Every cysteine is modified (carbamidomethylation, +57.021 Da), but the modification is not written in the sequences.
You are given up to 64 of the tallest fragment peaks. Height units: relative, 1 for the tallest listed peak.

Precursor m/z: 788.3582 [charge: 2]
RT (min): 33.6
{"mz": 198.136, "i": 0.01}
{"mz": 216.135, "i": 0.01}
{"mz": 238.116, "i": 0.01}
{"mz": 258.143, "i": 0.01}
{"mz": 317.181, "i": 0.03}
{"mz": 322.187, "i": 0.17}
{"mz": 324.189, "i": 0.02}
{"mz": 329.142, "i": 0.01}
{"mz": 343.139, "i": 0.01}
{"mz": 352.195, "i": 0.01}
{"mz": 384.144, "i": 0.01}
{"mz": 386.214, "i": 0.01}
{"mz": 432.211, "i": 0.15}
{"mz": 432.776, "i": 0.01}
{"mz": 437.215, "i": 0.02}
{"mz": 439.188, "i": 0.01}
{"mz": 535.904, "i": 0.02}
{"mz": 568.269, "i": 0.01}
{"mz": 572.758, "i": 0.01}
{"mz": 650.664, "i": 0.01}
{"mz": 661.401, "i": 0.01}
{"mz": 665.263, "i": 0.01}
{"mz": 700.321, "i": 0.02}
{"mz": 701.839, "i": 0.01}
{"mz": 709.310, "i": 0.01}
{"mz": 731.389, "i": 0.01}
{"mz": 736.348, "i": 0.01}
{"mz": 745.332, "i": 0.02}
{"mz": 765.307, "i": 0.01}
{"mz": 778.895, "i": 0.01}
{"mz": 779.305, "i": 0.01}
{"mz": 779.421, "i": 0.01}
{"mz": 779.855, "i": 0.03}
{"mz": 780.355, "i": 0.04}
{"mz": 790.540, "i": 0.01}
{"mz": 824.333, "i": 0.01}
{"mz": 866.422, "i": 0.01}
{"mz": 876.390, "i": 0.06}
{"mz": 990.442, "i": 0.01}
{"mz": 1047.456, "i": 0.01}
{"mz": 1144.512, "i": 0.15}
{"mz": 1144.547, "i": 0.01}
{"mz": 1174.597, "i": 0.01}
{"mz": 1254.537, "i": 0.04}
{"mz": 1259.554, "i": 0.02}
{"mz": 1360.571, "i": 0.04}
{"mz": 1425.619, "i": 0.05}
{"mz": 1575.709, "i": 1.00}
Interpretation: SKTDPGNYFEDFR - high, 99%
Backbone bonds with an ion: 8 of 12 | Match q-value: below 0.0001 | Protein: Dehydrogenase with MaoC-like domain/dehydrogenase with MaoC-like domain (CCNA_03771, A0A0H3CE00) | Organism: Caulobacter vibrioides | Residues whose order the peaks leave open: S1-K2, Y8-E10, F12-R13
Fragment annotation:
b2+ 216.14
b3+ 317.18
y2+ 322.19
b4+ 432.21
y3+ 437.22
b6-H2O+ 568.27
y9++ 572.76
b7+ 700.32
p-NH3++ 779.86
p-NH3++ isotope 780.36
y6+ 876.39
y7+ 990.44
y8+ 1047.46
y9+ 1144.51
b11+ 1254.54
y10+ 1259.55
y11+ 1360.57
p+ 1575.71

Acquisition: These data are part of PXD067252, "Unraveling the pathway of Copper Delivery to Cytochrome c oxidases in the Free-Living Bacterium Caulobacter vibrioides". Biological source: Caulobacter vibrioides NA1000. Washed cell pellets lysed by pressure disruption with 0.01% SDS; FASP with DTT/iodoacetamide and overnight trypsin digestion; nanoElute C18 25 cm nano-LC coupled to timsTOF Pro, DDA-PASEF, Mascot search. Proteins were cut into peptides with trypsin. The experiment used timsTOF Pro as its mass spectrometer.